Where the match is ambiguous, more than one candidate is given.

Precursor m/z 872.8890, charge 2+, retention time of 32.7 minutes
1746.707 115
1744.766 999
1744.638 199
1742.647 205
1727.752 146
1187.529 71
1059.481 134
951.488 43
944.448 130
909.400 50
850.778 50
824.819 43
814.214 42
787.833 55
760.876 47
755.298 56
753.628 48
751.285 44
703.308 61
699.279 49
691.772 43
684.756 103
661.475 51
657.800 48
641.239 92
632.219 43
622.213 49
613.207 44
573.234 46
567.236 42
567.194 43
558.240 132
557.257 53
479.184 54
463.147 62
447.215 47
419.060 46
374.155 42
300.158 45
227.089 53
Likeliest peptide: EALDELC(+57.02)LMT(+79.97)REGK (weak)
Precursor neutral mass: 1743.763 Da
Interpreted peaks:
- 558.240: b(5)+
- 657.800: b(11)-H3PO4++
- 944.448: b(8)+
- 1187.529: y(9)+
- 1744.766: precursor+

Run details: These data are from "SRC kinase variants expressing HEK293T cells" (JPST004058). The sample material stems from Homo sapiens. Conditions of this sample: strain: HEK293T; material: cell lysate; extract: TiO2 phosphopeptide enrichment. Protease used: trypsin.